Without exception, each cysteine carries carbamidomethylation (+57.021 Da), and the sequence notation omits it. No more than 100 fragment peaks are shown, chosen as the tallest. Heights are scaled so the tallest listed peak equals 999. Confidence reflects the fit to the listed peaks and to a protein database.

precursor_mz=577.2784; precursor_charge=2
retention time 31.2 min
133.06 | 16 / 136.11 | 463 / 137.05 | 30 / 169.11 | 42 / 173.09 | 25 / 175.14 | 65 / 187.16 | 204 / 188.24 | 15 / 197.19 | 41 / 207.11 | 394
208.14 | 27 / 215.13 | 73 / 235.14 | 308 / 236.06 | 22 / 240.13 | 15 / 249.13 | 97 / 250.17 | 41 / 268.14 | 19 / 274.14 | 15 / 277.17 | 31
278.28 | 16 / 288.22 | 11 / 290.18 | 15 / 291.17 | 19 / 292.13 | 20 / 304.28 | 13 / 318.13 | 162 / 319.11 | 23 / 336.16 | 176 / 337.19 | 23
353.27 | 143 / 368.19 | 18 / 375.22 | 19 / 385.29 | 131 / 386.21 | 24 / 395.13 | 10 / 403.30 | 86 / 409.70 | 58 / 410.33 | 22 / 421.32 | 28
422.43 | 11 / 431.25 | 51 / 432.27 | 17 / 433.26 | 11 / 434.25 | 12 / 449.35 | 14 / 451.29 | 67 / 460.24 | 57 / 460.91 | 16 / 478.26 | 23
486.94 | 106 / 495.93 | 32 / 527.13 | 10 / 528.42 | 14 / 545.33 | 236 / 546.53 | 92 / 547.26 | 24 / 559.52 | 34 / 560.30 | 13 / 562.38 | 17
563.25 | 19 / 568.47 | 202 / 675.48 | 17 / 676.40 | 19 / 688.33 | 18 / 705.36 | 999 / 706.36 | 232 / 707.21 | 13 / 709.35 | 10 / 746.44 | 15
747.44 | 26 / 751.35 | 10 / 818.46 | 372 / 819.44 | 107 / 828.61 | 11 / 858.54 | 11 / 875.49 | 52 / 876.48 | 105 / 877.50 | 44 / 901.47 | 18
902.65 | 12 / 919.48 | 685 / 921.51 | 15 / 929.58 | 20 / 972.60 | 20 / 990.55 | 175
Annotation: 409.70 is y6^2+ | 336.16 is b3 | 207.11 is a2
Proposed peptide: YATICCPLR - about even, 60%

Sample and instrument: Conditions of this sample: run type: standard. The technique used to fragment the peptides was HCD. The peptides are synthetic standards.